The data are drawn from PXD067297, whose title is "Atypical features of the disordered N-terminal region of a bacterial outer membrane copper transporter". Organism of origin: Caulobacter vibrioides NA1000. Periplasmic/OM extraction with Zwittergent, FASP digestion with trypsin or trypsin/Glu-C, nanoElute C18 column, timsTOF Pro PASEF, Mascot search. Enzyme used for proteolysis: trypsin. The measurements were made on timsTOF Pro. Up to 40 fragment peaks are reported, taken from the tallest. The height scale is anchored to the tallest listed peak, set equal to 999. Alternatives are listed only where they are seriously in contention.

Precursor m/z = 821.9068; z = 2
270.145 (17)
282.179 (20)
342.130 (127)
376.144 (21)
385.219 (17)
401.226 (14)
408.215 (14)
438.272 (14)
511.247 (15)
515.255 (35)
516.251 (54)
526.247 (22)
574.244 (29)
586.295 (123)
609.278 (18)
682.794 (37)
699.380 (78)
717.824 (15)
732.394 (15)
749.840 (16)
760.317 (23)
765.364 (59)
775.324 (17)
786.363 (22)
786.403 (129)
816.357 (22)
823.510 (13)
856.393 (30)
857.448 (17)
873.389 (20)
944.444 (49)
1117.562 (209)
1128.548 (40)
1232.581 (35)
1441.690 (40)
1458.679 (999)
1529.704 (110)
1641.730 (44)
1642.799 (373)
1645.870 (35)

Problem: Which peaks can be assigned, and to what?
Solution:
1458.68	y13
1642.80	precursor
1117.56	y10
786.40	y7
342.13	int. PED
586.30	y5
1529.70	y14
699.38	y6
765.36	y14++
944.44	b9
1128.55	b11
515.26	y4
1232.58	y11
526.25	b5
786.36	b7
282.18	b3
857.45	y8

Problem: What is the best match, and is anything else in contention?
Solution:
1) LAPEDPYASLAPQDR (high)